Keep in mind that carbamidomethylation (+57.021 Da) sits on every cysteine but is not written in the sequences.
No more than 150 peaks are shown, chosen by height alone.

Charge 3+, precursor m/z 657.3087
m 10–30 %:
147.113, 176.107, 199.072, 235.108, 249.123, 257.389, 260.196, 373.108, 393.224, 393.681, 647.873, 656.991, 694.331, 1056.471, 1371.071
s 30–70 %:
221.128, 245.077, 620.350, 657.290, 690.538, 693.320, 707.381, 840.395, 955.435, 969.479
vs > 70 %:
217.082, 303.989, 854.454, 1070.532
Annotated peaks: 693.320 [y6]; 840.395 [y7]; 221.128 [a2]; 955.435 [y8]; 147.113 [y1]; 1056.471 [y9]; 260.196 [y2]; 249.123 [b2]
Potential peptides:
1) FTIGHAWTTDFGCSEIK - probable, 90%
Mods: only the fixed ones | Elemental formula: C89H128N22O27S | Bonds covered: 7 of 16 | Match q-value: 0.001 | Protein's organism: Danio rerio
Further peaks fit a co-eluting peptide: DETDFSNLFAR [z=2] - 245.077 [b2]; 393.224 [y3]; 620.350 [y5]; 854.454 [y7]; 969.479 [y8]; 1070.532 [y9]

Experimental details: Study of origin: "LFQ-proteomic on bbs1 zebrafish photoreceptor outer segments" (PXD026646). The sample originates from Danio rerio. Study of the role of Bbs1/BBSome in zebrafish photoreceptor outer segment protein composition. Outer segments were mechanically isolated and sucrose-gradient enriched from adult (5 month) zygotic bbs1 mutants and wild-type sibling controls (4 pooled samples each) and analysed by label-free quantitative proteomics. Conditions of this sample: material: photoreceptor outer segments (retina); genotype: bbs1 knockout; time: adult, 5 months; extract: sucrose gradient enriched outer segments. The proteins had been digested by trypsin. Acquisition: HCD on Q Exactive HF.